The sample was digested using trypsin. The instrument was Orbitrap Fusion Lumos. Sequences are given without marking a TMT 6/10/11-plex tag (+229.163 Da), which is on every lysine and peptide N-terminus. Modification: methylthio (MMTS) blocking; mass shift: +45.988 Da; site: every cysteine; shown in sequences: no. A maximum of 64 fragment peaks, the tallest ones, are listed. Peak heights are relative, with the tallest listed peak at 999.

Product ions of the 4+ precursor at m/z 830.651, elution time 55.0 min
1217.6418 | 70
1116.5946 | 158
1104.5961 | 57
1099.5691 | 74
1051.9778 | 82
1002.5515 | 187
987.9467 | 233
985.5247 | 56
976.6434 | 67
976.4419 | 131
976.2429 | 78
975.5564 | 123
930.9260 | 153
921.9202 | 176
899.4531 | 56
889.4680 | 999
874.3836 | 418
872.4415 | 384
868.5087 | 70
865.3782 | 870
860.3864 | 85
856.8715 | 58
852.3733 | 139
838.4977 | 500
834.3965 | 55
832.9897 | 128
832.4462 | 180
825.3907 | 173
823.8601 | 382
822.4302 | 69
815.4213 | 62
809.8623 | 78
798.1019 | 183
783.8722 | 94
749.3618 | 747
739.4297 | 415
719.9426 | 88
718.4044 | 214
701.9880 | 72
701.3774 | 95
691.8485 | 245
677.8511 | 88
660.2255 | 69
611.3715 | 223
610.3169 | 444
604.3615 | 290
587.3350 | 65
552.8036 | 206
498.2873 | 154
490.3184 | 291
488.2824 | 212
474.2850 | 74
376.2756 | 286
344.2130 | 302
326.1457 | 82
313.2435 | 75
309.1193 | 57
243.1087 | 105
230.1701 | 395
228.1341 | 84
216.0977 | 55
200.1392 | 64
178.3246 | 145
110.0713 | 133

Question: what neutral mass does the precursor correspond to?
The m/z less the proton mass (1.00728), all multiplied by 4, is 3318.575 Da.

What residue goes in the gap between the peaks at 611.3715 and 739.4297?
Between the peaks lies a gap of 128.0582, matching glutamine (Q), for which the residue mass is 128.0586.

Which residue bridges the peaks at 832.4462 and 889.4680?
The interval measures 57.0218 and matches glycine (G), residue mass 57.0215.

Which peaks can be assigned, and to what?
376.2756: y1 +K
490.3184: y2 +N
604.3615: y3 +N
718.4044: y4 +N
832.4462: y5 +N
889.4680: y6 +G
1002.5515: y7 +I
1116.5946: y8 +N
1217.6418: y9 +T
344.2130: b1 +N
498.2873: b3 +PG
611.3715: b4 +I
739.4297: b5 +Q
838.4977: b6 +V
975.5564: b7 +H
488.2824: b7 2+
1104.5961: b8 +E
552.8036: b8 2+
610.3169: b9 2+ +D
691.8485: b10 2+ +Y
749.3618: b11 2+ +D
823.8601: b12 2+ +C
874.3836: b13 2+ +T
930.9260: b14 2+ +L
987.9467: b15 2+ +N
1051.9778: b16 2+ +Q
587.3350: y3-NH3
701.3774: y4-NH3
815.4213: y5-NH3
872.4415: y6-NH3
985.5247: y7-NH3
1099.5691: y8-NH3
865.3782: b13-H2O 2+
921.9202: b14-H2O 2+
200.1392: int. QV-CO
216.0977: int. TN
228.1341: int. QV
243.1087: int. NQ
110.0713: imm H
230.1701: cleaved tag

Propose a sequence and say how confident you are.
NPGIQVHEDYDCTLNQTNIGNNNNK 0.99

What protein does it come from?
Protein mono-ADP-ribosyltransferase PARP3 (Parp3, Q3ULW8), residues 55 to 79.

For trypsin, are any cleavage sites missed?
Missed cleavages: none.